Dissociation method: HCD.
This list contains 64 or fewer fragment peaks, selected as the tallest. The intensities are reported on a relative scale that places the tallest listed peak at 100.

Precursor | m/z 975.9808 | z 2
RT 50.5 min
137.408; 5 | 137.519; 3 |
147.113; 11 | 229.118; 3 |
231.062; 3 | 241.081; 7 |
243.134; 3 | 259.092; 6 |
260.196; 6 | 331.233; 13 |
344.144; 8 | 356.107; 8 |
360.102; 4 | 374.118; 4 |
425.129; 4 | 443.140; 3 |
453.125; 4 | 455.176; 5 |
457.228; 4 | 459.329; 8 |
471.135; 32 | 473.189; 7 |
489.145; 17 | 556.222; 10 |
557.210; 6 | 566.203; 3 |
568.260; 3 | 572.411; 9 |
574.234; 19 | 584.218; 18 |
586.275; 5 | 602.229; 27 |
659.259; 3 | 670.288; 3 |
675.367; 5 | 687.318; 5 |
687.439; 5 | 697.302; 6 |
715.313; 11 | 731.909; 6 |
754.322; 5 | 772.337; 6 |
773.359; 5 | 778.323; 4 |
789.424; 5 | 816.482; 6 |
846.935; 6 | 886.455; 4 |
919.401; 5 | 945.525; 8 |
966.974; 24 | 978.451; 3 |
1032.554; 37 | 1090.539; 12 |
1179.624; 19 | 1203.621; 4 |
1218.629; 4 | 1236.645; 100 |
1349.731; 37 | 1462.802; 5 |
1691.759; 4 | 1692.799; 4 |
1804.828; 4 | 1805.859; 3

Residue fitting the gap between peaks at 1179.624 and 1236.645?
The gap is 57.021, which matches glycine (G), residue mass 57.021.

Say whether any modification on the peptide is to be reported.
No.

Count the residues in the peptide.
It has 17 residues.

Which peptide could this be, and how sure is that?
1) EEDDLLGFSEEDLKAIK (prob. 0.99)

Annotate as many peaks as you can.
y(1) 147.113 | int. DL 229.118 | int. DD 231.062 | b(2)-H2O 241.081 | b(2) 259.092 | y(2) 260.196 | y(3) 331.233 | int. DDL 344.144 | b(3)-H2O 356.107 | int. EDD 360.102 | b(3) 374.118 | int. DDLL 457.228 | y(4) 459.329 | b(4)-H2O 471.135 | int. EDDL 473.189 | b(4) 489.145 | y(5) 572.411 | a(5) 574.234 | b(5)-H2O 584.218 | b(5) 602.229 | y(12)++ 675.367 | a(6) 687.318 | y(6) 687.439 | b(6)-H2O 697.302 | b(6) 715.313 | y(13)++ 731.909 | b(7)-H2O 754.322 | b(7) 772.337 | y(14)++ 789.424 | y(7) 816.482 | y(15)++ 846.935 | b(8) 919.401 | y(8) 945.525 | parent-H2O++ 966.974 | y(9) 1032.554 | y(10) 1179.624 | y(11)-H2O 1218.629 | y(11) 1236.645 | y(12) 1349.731 | y(13) 1462.802 | b(15) 1691.759

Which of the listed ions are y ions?
y1, y2, y3, y4, y5, y6, y7, y8, y9, y10, y11, y12, y13, y14 and y15.